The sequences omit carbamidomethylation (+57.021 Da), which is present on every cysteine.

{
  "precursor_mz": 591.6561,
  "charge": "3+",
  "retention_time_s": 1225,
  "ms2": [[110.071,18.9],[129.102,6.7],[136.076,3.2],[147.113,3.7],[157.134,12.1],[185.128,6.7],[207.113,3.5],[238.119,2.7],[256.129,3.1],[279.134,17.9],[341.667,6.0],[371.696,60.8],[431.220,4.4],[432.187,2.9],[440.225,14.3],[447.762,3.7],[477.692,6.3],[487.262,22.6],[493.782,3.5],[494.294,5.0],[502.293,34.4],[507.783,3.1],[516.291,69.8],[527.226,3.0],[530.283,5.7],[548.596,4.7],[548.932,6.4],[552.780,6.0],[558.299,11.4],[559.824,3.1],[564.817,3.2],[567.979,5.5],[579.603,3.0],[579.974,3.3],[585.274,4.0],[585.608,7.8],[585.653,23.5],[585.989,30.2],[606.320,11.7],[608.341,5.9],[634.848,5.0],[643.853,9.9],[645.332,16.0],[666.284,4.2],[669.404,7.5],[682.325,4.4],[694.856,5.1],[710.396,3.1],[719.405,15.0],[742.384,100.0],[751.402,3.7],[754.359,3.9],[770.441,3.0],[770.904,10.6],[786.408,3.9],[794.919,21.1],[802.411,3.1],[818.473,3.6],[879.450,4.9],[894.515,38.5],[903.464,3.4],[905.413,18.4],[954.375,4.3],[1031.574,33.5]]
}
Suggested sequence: ALSLRQPQHPSAPASGR
Posterior probability: 0.99
Mods: none
Monoisotopic mass: 1771.9442 Da
Precursor error: +1.3 ppm
Explained intensity: 71%
Cleavages seen: 10 of 16
Peaks accounted for: immonium H at 110.071; a2 at 157.134; b2 at 185.128; internal-PSA-H2O at 238.119; internal-PSA at 256.129; y8++ at 371.696; y9-H2O++ at 431.220; y9++ at 440.225; b8++ at 447.762; y5 at 487.262; b9-NH3++ at 507.783; b9++ at 516.291; y15+++ at 530.283; y11++ at 552.780; y6 at 558.299; b10++ at 564.817; y16+++ at 567.979; prec-H2O+++ at 585.653; prec-H2O+++ iso1 at 585.989; b12-H2O++ at 634.848; b12++ at 643.853; y7 at 645.332; b6 at 669.404; y13++ at 694.856; y8 at 742.384; y14++ at 751.402; y15-NH3++ at 786.408; y15++ at 794.919; y9 at 879.450; b8 at 894.515; b9 at 1031.574

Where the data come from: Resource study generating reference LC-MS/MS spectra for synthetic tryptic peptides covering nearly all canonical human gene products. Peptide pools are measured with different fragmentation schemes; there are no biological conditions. Sample details: run type: standard. Peptide fragmentation: HCD. The sample consists of synthetic peptides.